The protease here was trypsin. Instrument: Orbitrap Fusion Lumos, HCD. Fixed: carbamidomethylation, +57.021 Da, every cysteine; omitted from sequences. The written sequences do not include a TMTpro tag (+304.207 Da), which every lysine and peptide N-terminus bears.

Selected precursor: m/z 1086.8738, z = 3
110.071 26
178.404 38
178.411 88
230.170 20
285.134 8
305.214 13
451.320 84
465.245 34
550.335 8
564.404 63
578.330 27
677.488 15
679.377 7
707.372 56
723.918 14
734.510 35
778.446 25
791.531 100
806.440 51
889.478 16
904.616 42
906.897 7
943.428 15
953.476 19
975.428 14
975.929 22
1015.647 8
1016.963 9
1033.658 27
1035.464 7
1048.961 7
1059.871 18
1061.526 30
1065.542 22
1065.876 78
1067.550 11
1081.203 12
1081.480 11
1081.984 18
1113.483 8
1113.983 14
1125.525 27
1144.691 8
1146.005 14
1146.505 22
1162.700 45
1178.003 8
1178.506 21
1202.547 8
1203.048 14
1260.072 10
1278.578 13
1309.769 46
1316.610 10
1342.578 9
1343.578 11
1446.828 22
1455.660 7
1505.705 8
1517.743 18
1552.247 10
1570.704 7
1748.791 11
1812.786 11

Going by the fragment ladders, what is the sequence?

The precursor ion at m/z 1086.8738 carries charge 3+, so its neutral mass is 3257.600 Da.

From a start of water plus a proton (19.018), the y ions read from the C-terminal end:
y1 451.320: +432.302 = K(+304.21)
y2 564.404: +113.084 = L/I
y3 677.488: +113.084 = L/I
y4 734.510: +57.022 = G
y5 791.531: +57.021 = G
y6 904.616: +113.085 = L/I
y7 1033.658: +129.042 = E
y8 1162.700: +129.042 = E
y9 1309.769: +147.069 = F
y10 1446.828: +137.059 = H
Taking the last y ion from MH+ leaves 1811.78 = a gap (residues unknown)

b series read N-terminus first; origin at a proton (1.007):
b1 465.245: +464.238 = C(+57.02) with the terminal +304.21
b2 578.330: +113.085 = L/I
b3 707.372: +129.042 = E
b4 806.440: +99.068 = V
b5 953.476: +147.036 = M(+15.99)
b7 1125.525: +172.049 = possibly D + G (order not shown)
b9 1342.578: +217.053 = possibly C(+57.02) + G (order not shown)
b10 1455.660: +113.082 = L/I
b ion 1812.786: +357.126 = a gap (residues unknown)

What the steps support is CLEVM[Oxidation][gap 172.049][gap 217.053]L[gap 357.126]HFEELGGLLK; they leave the rest open. Leu and Ile weigh the same, so both are written L.

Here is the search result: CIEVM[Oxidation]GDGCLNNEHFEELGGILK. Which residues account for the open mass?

Gap 172.049 -> GD (172.048)
Gap 217.053 -> GC[Carbamidomethyl] (217.052)
Gap 357.126 -> NNE (357.128)
The whole peptide comes to 3257.602 Da, against 3257.600 measured.

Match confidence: confident
Marked peaks:
imm H 110.071
internal-HF 285.134
tag ion 305.214
y1 451.320
b1 465.245
a2 550.335
y2 564.404
b2 578.330
y3 677.488
a3 679.377
b3 707.372
y10²⁺ 723.918
y4 734.510
a4 778.446
y5 791.531
b4 806.440
b5-CH4SO 889.478
y6 904.616
b5 953.476
b14²⁺ 975.428
b14²⁺ M+1 975.929
y7-H2O 1015.647
y7 1033.658
b15²⁺ 1048.961
b7-CH4SO 1061.526
prec-CH4SO³⁺ 1065.542
prec-CH4SO³⁺ M+1 1065.876
y16²⁺ 1067.550
prec-NH3³⁺ 1081.203
b16²⁺ 1113.483
b16²⁺ M+1 1113.983
b7 1125.525
y8-H2O 1144.691
y8 1162.700
b17²⁺ 1178.003
b17²⁺ M+1 1178.506
b9-CH4SO 1278.578
y9 1309.769
b9 1342.578
b9 M+1 1343.578
y10 1446.828
b10 1455.660
b11-CH4SO 1505.705
b13-CH4SO 1748.791
b13 1812.786